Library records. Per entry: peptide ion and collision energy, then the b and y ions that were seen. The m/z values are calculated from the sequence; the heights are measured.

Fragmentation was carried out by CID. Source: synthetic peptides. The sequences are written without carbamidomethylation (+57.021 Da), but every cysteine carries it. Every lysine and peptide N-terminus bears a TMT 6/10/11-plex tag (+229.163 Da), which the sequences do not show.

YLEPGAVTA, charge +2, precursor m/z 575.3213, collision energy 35
191.10 26 y2
290.17 8 y3
506.32 3 b2
515.28 46 y6
635.36 53 b3
644.33 3 y7
789.43 1 b5
860.47 33 b6
959.54 100 b7

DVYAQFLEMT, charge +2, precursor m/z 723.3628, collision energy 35
251.11 22 y2
345.20 11 b1
380.15 11 y3
444.27 11 b2
493.23 11 y4
607.33 39 b3
640.30 28 y5
678.37 22 b4
768.36 11 y6
806.42 89 b5
839.40 6 y7
953.49 67 b6
1066.58 72 b7
1195.62 100 b8

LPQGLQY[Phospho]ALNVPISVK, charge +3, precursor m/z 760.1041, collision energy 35
343.25 7 b1
376.28 10 y1
386.76 17 y5^2
436.29 3 y6^2
475.34 7 y2
562.38 11 y3
568.37 4 b3
625.39 2 b4
675.46 3 y4
738.47 7 b5
772.51 100 y5
866.53 7 b6
871.58 3 y6
968.53 2 y15^2
985.62 5 y7
1109.56 6 b7
1180.60 7 b8
1293.68 4 b9
1407.72 2 b10
1506.79 11 b11

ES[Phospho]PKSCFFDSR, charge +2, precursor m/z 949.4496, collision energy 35
359.21 19 b1
377.18 6 y3
524.25 4 y4
526.21 18 b2
614.30 1 b6^2
638.32 4 y8^2
671.31 10 y5
686.85 29 y9^2
687.83 4 b7^2
761.36 31 b8^2
770.35 16 y10^2
818.88 4 b9^2
831.35 22 y6
862.39 5 b10^2
918.38 57 y7
980.52 13 b4
1227.58 1 b6
1275.64 3 y8
1372.69 100 y9
1374.65 7 b7
1521.72 9 b8
1539.69 57 y10
1636.75 68 b9

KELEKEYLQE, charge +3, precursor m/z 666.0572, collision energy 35
276.12 4 y2
294.22 7 b1^2
358.74 29 b2^2
415.28 14 b3^2
479.80 25 b4^2
587.43 4 b1
658.43 7 b5^2
722.95 54 b6^2
804.48 82 b7^2
861.03 100 b8^2
925.06 25 b9^2
958.60 4 b4
1038.57 11 y6
1167.61 4 y7
1280.69 7 y8

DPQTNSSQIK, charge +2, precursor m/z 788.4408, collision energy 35
345.20 60 b1
376.28 27 y1
442.25 2 b2
489.36 14 y2
570.31 9 b3
616.35 13 y9^2
617.42 11 y3
671.36 7 b4
704.45 14 y4
791.48 2 y5
872.43 6 b6
905.53 14 y6
959.46 4 b7
1006.57 22 y7
1087.52 15 b8
1134.63 2 y8
1200.61 19 b9
1231.68 100 y9

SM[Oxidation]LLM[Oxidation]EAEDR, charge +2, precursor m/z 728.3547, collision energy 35
290.15 75 y2
490.23 100 y4
577.32 100 b3
690.41 50 b4
966.48 50 b6
1166.56 75 b8
1281.59 75 b9

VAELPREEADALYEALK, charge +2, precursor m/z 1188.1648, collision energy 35
376.28 12 y1
400.28 2 b2
489.36 8 y2
529.32 11 b3
560.40 19 y3
642.40 9 b4
670.36 4 b10^2
689.44 7 y4
762.42 2 b12^2
818.94 2 y12^2
843.95 3 b13^2
852.50 10 y5
867.47 8 y13^2
895.56 3 b6
908.47 7 b14^2
924.01 32 y14^2
943.99 15 b15^2
965.59 5 y6
988.53 1 y15^2
1000.53 9 b16^2
1024.05 2 y16^2
1024.60 9 b7
1036.62 88 y7
1151.65 5 y8
1153.64 14 b8
1222.69 12 y9
1224.68 5 b9
1339.71 100 b10
1351.73 4 y10
1410.74 5 b11
1480.77 3 y11
1523.83 9 b12
1686.89 8 b13
1733.93 8 y13
1815.93 20 b14
1847.01 5 y14
1886.97 8 b15
1976.05 1 y15
2000.05 8 b16